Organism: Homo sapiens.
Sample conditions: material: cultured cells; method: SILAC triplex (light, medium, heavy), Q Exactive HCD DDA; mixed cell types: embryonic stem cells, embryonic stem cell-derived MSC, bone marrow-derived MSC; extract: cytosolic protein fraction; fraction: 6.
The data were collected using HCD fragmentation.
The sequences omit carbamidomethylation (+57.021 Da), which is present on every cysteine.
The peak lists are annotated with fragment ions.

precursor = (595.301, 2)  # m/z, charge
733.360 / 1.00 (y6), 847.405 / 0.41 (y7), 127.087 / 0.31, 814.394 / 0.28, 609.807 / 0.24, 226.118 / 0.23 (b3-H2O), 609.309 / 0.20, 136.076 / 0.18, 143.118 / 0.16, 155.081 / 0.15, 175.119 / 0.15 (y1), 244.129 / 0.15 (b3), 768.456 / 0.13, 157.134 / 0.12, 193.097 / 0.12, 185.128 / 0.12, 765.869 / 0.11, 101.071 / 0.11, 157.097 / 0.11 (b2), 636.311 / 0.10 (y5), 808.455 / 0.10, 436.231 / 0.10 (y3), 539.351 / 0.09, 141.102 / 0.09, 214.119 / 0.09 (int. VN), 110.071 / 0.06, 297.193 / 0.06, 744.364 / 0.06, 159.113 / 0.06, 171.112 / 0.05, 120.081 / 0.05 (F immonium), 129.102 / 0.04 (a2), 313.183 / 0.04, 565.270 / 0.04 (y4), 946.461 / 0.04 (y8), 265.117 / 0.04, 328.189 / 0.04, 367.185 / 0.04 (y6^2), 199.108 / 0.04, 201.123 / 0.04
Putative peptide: VGSVNPAENFR
Chance of being right: 99%
Theoretical neutral mass: 1188.5887 Da
Observed mass: 1188.587 Da